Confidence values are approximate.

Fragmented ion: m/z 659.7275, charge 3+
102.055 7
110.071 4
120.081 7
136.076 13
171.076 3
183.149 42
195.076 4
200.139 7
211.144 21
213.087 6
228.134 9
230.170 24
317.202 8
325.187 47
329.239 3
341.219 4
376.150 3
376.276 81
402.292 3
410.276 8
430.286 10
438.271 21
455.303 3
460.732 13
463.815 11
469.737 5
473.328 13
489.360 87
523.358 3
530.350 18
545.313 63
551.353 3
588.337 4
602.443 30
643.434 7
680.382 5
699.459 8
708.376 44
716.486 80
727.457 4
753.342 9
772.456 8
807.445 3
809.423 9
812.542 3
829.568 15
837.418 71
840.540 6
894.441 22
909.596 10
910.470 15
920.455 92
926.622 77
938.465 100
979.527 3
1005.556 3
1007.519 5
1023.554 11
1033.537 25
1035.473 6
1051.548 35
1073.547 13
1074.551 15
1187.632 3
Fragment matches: 102.055 is Imm-E; 136.076 is Imm-Y; 183.149 is int(IP-28); 200.139 is int(IN-28); 211.144 is int(IP); 228.134 is int(IN); 230.170 is whole tag; 317.202 is b1; 325.187 is int(PIN); 341.219 is int(INL); 376.276 is y1; 402.292 is a2; 430.286 is b2; 438.271 is int(IPIN); 455.303 is y6-17^2; 463.815 is y6^2; 489.360 is y2; 545.313 is b3; 551.353 is int(PINLI); 602.443 is y3; 680.382 is a4; 699.459 is y4-17; 708.376 is b4; 716.486 is y4; 809.423 is a5; 812.542 is y5-17; 829.568 is y5; 837.418 is b5; 909.596 is y6-17; 910.470 is a6; 920.455 is b6-18; 926.622 is y6; 938.465 is b6; 1023.554 is a7; 1033.537 is b7-18; 1051.548 is b7
Candidates:
- [TMT6plex]-SIDYETIPINLIK[TMT6plex] | very high
Mods: a TMT 6/10/11-plex tag on the N-terminus and a TMT 6/10/11-plex tag on K13; Calculated mass: 1976.1600 Da; Precursor error: +0.4 ppm; Intensity explained: 84%; Backbone bonds with an ion: 12 of 12; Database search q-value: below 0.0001; Observed mass: 1976.161 Da

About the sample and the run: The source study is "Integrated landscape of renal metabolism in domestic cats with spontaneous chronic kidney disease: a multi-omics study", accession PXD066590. Biological source: Felis catus. Sample conditions: material: kidney medulla. The enzyme used for digestion was trypsin. Recorded on Orbitrap Fusion Lumos.